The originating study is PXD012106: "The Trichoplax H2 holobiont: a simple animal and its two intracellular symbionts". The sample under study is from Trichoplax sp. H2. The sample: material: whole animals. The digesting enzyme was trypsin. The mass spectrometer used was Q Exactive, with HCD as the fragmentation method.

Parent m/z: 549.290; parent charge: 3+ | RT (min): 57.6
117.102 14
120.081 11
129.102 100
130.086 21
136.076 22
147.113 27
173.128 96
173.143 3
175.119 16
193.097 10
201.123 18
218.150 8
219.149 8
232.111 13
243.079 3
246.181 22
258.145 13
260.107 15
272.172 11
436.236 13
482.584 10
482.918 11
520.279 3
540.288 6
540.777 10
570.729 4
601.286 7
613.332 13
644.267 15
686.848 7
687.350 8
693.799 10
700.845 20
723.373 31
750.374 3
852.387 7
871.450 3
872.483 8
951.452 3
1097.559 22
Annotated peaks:
| m/z | ion |
|---|---|
| 147.113 | y1+ +K |
| 246.181 | y2+ +V |
| 436.236 | y7++ |
| 1097.559 | y9+ +PE |
| 613.332 | y10++ +K |
| 723.373 | y12++ +GY |
| 482.584 | y12+++ |
| 520.279 | y13+++ +L |
| 201.123 | b2+ +SL |
| 258.145 | b3+ +G |
| 700.845 | b12++ |
| 750.374 | b13++ +V |
| 129.102 | y1-H2O+ |
| 130.086 | y1-NH3+ |
| 173.128 | a2+ |
| 136.076 | imm Y |
| 482.918 | y12+++ isotope |
Top candidate: SLGYKPEERPNEVK (very strong)
Modified residues: none; Molecular formula: C72H116N20O24; Theoretical neutral mass: 1644.8471 Da; Explained intensity: 69%; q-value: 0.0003; Stretches of unproven order: P6-E7, E8-E12